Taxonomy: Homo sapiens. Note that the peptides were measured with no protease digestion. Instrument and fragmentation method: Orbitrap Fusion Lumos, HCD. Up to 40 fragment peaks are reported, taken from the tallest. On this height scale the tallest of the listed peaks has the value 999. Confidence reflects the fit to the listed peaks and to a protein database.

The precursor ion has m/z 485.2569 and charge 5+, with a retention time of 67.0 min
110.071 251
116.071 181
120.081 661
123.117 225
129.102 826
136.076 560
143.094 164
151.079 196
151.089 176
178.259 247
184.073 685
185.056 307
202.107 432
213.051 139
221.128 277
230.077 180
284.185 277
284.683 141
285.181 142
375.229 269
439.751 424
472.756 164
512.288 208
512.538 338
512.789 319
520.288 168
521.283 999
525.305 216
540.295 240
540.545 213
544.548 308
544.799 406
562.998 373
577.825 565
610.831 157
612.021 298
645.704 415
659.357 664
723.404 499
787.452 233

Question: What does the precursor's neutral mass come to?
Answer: By the relation M = (m/z − 1.00728) × 5, M is 2421.248 Da.

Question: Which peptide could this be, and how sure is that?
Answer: {"DNEETFLKKYLYEIARRHP": "99%"}

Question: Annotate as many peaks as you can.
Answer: 110.07 imm. H; 116.07 y1; 120.08 imm. F; 136.08 imm. Y; 213.05 b2-NH3; 230.08 b2; 375.23 y6 2+; 439.75 y7 2+; 521.28 y8 2+; 525.31 y12 3+; 563.00 y13 3+; 577.83 y9 2+; 612.02 y14 3+; 645.70 y15 3+; 659.36 y10 2+; 723.40 y11 2+; 787.45 y12 2+